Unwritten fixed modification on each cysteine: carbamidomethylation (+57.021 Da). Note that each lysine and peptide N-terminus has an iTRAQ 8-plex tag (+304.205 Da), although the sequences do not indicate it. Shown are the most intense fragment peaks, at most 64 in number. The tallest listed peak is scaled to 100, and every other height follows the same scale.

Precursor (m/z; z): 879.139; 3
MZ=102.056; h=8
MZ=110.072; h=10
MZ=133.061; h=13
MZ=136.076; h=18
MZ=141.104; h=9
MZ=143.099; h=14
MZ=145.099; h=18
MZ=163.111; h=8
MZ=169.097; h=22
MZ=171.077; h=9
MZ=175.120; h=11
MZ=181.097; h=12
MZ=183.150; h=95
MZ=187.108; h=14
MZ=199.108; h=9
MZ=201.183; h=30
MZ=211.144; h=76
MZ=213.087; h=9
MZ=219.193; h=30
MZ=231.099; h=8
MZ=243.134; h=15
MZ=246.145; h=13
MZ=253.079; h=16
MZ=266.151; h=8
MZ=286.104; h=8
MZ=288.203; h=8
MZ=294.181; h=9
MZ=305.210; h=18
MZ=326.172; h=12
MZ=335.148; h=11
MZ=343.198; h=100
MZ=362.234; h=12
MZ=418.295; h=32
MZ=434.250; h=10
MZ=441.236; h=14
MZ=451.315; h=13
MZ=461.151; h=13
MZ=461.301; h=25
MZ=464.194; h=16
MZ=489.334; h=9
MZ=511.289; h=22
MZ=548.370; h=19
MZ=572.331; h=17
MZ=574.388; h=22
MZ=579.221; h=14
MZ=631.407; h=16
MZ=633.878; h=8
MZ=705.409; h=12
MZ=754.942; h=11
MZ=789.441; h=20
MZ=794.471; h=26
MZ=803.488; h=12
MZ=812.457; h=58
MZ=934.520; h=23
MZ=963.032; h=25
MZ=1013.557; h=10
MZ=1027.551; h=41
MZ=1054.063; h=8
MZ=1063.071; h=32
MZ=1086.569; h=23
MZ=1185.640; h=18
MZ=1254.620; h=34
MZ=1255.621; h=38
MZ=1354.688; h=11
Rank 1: IATDKELEDMLGEAPAPIN
Confidence in the match: 99%
Mods: only the fixed ones
Chemical formula: C101[13C]14H191N27[15N]2O38S
Calculated monoisotopic mass: 2634.4036 Da
Bonds covered: 13 of 18
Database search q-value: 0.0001
Source protein: Myosin light chain (C7M84_002678, A0A3R7P8N3)
Residues: 40-58
Taxon: Penaeus vannamei
Peptide ends: one end was not made by the enzyme
Residues the ladder does not order: T3-D4, K5-E6, L7-E8, M10-L11, P15-A16
Annotation:
y1 133.061
y2 246.145
y3 343.198
y5 511.289
b1 418.295
b2 489.334
b4 705.409
b6(2+) 633.878
b8(2+) 754.942
b9(2+) 812.457
b11(2+) 934.520
b12(2+) 963.032
b13(2+) 1027.551
b14(2+) 1063.071
y3-17 326.172
b14-18(2+) 1054.063
internal PAP 266.151
E immonium 102.056
whole tag 305.210

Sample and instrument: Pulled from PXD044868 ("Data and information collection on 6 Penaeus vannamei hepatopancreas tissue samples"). Biological source: Penaeus vannamei. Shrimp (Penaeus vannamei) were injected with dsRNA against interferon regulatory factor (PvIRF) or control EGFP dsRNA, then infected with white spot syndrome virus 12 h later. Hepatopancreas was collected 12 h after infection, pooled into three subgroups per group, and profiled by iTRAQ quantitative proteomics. Sample conditions: material: hepatopancreas; treatment: white spot syndrome virus infection; time: 12 h post infection. Enzyme: trypsin. Run on Q Exactive HF.